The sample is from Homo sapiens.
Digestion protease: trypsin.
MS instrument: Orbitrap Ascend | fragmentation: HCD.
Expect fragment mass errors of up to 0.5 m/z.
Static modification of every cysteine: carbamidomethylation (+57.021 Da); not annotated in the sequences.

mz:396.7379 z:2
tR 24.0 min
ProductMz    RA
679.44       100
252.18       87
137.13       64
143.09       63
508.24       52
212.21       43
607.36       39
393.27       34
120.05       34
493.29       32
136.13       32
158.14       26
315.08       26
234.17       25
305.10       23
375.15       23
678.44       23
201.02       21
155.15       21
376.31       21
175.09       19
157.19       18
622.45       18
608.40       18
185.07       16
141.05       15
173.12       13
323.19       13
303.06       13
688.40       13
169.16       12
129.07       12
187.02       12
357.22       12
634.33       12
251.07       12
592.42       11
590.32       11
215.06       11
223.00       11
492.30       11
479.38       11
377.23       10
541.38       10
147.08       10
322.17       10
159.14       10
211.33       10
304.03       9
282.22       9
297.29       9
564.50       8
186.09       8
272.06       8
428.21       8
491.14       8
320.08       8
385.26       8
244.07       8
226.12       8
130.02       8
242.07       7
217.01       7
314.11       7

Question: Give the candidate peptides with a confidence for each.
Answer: IAENLPK(+8.01), 0.99

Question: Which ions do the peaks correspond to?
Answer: [(155.15, "y1+"), (252.18, "y2+"), (479.38, "y4+"), (608.40, "y5+"), (679.44, "y6+"), (185.07, "b2+"), (314.11, "b3+"), (428.21, "b4+"), (541.38, "b5+"), (137.13, "y1-H2O+"), (234.17, "y2-H2O+"), (590.32, "y5-H2O+"), (157.19, "a2+")]